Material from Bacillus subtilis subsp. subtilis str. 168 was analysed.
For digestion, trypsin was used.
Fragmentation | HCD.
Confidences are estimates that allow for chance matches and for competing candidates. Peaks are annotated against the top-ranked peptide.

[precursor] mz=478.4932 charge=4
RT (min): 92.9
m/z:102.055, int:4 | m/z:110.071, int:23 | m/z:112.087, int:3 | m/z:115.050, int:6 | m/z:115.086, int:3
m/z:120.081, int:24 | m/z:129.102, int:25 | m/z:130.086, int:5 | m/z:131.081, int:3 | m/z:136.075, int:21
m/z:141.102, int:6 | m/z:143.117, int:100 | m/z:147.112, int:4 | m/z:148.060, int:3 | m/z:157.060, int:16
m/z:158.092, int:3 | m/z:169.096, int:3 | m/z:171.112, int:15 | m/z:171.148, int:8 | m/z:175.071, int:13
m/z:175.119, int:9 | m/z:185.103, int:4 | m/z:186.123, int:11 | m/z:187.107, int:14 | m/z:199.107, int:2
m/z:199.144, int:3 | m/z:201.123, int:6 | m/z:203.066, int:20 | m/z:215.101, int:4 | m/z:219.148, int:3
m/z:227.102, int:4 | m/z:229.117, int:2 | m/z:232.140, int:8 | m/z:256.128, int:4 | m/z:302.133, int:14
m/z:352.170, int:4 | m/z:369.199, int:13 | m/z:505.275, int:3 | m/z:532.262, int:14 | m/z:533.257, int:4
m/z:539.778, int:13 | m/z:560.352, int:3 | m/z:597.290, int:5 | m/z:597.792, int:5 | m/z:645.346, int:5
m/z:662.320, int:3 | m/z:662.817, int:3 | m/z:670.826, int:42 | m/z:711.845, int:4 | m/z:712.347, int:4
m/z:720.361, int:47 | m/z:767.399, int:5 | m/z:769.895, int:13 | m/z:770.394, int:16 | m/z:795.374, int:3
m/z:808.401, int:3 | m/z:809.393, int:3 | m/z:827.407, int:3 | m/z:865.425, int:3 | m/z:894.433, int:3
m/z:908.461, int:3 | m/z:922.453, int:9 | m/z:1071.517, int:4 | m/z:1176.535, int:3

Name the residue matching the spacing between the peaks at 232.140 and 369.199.
That is a gap of 137.059, so it matches histidine (H) (residue mass 137.059).

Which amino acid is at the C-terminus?
Arginine, written R.

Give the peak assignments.
y1 175.119
y2 232.140
y3 369.199
y3(2+) 185.103
y4 532.262
y5 645.346
y6 808.401
y7 865.425
y8 922.453
y9(2+) 539.778
y10(2+) 597.290
y11(2+) 670.826
y12(2+) 720.361
y13(2+) 769.895
y14(2+) 827.407
b2 171.112
y1-17 158.092
y3-17 352.170
y11-17(2+) 662.320
y12-17(2+) 711.845
a2 143.117
internal GG 115.050
internal VV-28 171.148
internal SD-28 175.071
internal DV-28 187.107
internal VV 199.144
internal IS 201.123
internal SD 203.066
internal DV 215.101
internal SDV 302.133
imm(H) 110.071
imm(R-17) 112.087
imm(F) 120.081
imm(Y) 136.075
y10(2+) M+1 597.792
y11-17(2+) M+1 662.817
y12-17(2+) M+1 712.347
y13(2+) M+1 770.394

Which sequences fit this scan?
GISDVVFDRGGYLYHGR 0.99